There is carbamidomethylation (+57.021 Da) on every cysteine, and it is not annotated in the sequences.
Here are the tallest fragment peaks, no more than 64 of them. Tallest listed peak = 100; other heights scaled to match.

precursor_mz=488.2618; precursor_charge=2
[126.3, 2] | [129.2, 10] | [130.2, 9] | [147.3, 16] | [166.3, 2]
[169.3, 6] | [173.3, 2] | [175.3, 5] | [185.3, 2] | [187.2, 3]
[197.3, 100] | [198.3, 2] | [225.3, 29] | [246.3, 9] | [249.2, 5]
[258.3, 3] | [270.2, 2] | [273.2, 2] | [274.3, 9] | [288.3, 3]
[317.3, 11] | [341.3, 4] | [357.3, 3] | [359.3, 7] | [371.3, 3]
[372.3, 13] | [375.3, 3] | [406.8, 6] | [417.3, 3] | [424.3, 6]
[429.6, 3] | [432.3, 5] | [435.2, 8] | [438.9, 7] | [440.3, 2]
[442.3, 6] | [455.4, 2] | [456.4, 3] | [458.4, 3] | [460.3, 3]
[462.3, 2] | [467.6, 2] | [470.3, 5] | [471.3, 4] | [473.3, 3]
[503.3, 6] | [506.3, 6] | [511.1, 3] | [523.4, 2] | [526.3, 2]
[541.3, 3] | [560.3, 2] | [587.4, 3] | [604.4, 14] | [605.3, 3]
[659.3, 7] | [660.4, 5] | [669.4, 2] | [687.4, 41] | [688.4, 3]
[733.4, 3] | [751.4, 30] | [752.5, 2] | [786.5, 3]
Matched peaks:
197.3	a2
751.4	y7
225.3	b2
147.3	y1
604.4	y6
372.3	b3
317.3	y3
129.2	y1-H2O
246.3	y2
659.3	b6
503.3	y5
432.3	y4
733.4	y7-H2O
605.3	y6 iso1
587.4	y6-NH3
473.3	b4
752.5	y7 iso1
526.3	b5-H2O
455.4	b4-H2O
Best match: [Delta:H(2)C(2)]-VVM[Oxidation]TADAVK 0.85
Mods: an acetaldehyde adduct on the N-terminus and oxidation on M3; Calculated mass: 974.5107 Da; Precursor mass error: -1.7 ppm; Intensity explained: 56%; Backbone bonds with an ion: 7 of 8; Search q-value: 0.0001

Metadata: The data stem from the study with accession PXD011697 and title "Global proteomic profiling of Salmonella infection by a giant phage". The sample: organism: Salmonella enterica serovar Typhimurium; material: cells; medium: M9CA medium with glucose. The peptides result from digestion with trypsin. Mass spectrometer: Orbitrap Fusion Lumos. Fragment tolerance: 0.5 m/z.